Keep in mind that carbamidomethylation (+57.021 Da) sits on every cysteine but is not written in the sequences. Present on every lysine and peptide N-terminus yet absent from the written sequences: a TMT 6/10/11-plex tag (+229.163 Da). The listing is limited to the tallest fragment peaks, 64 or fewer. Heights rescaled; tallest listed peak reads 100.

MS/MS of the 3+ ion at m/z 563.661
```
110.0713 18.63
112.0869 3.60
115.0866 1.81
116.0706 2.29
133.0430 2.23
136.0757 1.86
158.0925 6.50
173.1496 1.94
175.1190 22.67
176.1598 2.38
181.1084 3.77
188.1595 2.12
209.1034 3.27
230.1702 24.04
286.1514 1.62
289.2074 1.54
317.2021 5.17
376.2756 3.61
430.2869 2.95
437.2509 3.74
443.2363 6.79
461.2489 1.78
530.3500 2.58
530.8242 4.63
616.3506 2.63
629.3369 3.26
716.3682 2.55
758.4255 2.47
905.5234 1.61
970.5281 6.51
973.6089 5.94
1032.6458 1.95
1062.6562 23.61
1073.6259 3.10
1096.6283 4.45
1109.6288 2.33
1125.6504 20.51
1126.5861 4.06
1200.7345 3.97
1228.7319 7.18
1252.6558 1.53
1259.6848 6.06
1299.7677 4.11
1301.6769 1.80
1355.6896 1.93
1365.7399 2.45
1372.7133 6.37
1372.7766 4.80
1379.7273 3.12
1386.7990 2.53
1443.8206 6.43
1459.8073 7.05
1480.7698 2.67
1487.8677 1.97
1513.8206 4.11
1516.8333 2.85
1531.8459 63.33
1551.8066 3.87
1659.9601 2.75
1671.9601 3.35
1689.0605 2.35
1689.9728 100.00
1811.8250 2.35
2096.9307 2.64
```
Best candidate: SLGEKSPAASGAR
Est. probability: 0.99
PTMs: only the fixed ones; Calculated monoisotopic mass: 1687.9623 Da; Backbone bonds with an ion: 10 of 12; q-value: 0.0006; Protein match: Surfeit locus protein 6 (SURF6, O75683); Protein positions: 69-81; Taxon: Homo sapiens; Order not fixed by the main ion series: G3-E4, P7-A8
What each peak is: y(1) at 175.1190 | y(5) at 461.2489 | y(7) at 629.3369 | y(8) at 716.3682 | y(9) at 1073.6259 | y(11) at 1259.6848 | y(12) at 1372.7766 | b(1) at 317.2021 | b(2) at 430.2869 | b(4) at 616.3506 | b(5) at 973.6089 | b(6)^2+ at 530.8242 | b(8) at 1228.7319 | b(9) at 1299.7677 | b(10) at 1386.7990 | b(11) at 1443.8206 | y(1)-NH3 at 158.0925 | y(3)-NH3 at 286.1514 | y(5)-H2O at 443.2363 | a(1) at 289.2074 | a(8) at 1200.7345 | Imm-R-NH3 at 112.0869 | tag ion at 230.1702

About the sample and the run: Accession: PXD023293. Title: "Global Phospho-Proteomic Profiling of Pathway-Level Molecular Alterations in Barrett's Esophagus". Taxon: Homo sapiens. Recorded for this sample: material: esophageal biopsy; multiplexed: Barrett's esophagus, paired adjacent normal and non-Barrett's control biopsies. Proteins were digested with trypsin. The measurements were made on Q Exactive HF-X. Charge deconvolution was applied to those fragments whose charge was readable.